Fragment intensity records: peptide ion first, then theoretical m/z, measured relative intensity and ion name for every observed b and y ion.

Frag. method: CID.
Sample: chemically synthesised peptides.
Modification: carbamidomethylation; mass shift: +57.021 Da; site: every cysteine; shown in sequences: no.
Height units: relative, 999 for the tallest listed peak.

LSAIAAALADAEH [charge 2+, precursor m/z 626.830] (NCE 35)
• 201.123[40] "b2"
• 272.160[160] "b3"
• 285.119[10] "y2"
• 328.156[40] "y6²⁺"
• 356.156[150] "y3"
• 385.245[190] "b4"
• 399.193[40] "y8²⁺"
• 434.712[20] "y9²⁺"
• 456.282[200] "b5"
• 471.183[500] "y4"
• 491.254[80] "y10²⁺"
• 526.772[60] "y11²⁺"
• 527.319[460] "b6"
• 542.221[669] "y5"
• 570.288[150] "y12²⁺"
• 598.356[719] "b7"
• 655.305[529] "y6"
• 711.440[410] "b8"
• 726.342[539] "y7"
• 782.477[180] "b9"
• 797.379[849] "y8"
• 868.416[999] "y9"
• 897.504[100] "b10"
• 968.541[60] "b11"
• 981.500[210] "y10"
• 1052.537[60] "y11"
• 1097.584[50] "b12"

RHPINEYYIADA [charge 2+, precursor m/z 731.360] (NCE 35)
• 276.119[37] "y3"
• 294.167[75] "b2"
• 374.198[12] "b6²⁺"
• 389.203[62] "y4"
• 455.730[100] "b7²⁺"
• 504.304[100] "b4"
• 537.262[500] "b8²⁺"
• 552.266[87] "y5"
• 593.804[737] "b9²⁺"
• 618.347[87] "b5"
• 629.322[637] "b10²⁺"
• 653.309[25] "y11²⁺"
• 686.836[999] "b11²⁺"
• 715.330[125] "y6"
• 747.390[87] "b6"
• 844.372[25] "y7"
• 910.453[212] "b7"
• 958.415[37] "y8"
• 1073.516[350] "b8"
• 1168.552[125] "y10"
• 1186.600[275] "b9"
• 1257.637[62] "b10"

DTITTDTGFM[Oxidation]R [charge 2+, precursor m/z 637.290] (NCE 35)
• 217.082[42] "b2"
• 314.150[11] "y5²⁺"
• 322.154[63] "y2"
• 330.166[116] "b3"
• 431.214[337] "b4"
• 469.223[147] "y3"
• 472.711[105] "y8²⁺"
• 526.244[379] "y4"
• 529.253[484] "y9²⁺"
• 532.261[84] "b5"
• 579.777[841] "y10²⁺"
• 627.292[284] "y5"
• 647.288[32] "b6"
• 742.319[589] "y6"
• 748.336[189] "b7"
• 805.357[53] "b8"
• 843.367[662] "y7"
• 944.414[999] "y8"
• 952.426[53] "b9"
• 1057.498[74] "y9"
• 1099.461[63] "b10"

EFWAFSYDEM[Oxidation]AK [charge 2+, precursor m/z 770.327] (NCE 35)
• 365.185[154] "y3"
• 463.198[77] "b3"
• 534.235[230] "b4"
• 609.255[230] "y5"
• 632.271[307] "y10²⁺"
• 681.303[230] "b5"
• 705.805[154] "y11²⁺"
• 859.350[999] "y7"
• 931.398[77] "b7"
• 1006.419[768] "y8"
• 1077.456[384] "y9"
• 1175.468[307] "b9"
• 1263.535[307] "y10"
• 1393.541[154] "b11"

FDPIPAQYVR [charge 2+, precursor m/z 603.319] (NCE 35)
• 263.103[30] "b2"
• 360.155[70] "b3"
• 367.203[80] "y6²⁺"
• 437.251[10] "y3"
• 472.272[999] "y8²⁺"
• 473.239[250] "b4"
• 529.785[30] "y9²⁺"
• 565.309[30] "y4"
• 570.292[10] "b5"
• 636.346[10] "y5"
• 641.329[10] "b6"
• 733.399[949] "y6"
• 846.483[20] "y7"
• 943.536[120] "y8"

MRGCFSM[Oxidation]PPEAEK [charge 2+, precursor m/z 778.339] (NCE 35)
• 347.193[187] "y3"
• 573.288[62] "y5"
• 652.269[250] "b5"
• 670.341[937] "y6"
• 705.286[125] "b12²⁺"
• 739.301[125] "b6"
• 886.337[999] "b7"
• 1209.485[250] "b10"
• 1268.529[62] "y11"
• 1280.522[125] "b11"
• 1409.565[187] "b12"

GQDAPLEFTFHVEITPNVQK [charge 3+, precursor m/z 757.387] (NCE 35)
• 301.114[20] "b3"
• 372.151[50] "b4"
• 582.288[10] "b6"
• 585.336[20] "y5"
• 656.356[10] "y11²⁺"
• 686.383[20] "y6"
• 706.880[50] "y12²⁺"
• 711.331[10] "b7"
• 736.346[20] "b13²⁺"
• 780.414[30] "y13²⁺"
• 799.467[20] "y7"
• 843.412[10] "b15²⁺"
• 844.936[50] "y14²⁺"
• 901.478[30] "y15²⁺"
• 928.510[20] "y8"
• 950.004[999] "y16²⁺"
• 985.523[170] "y17²⁺"
• 1043.036[490] "y18²⁺"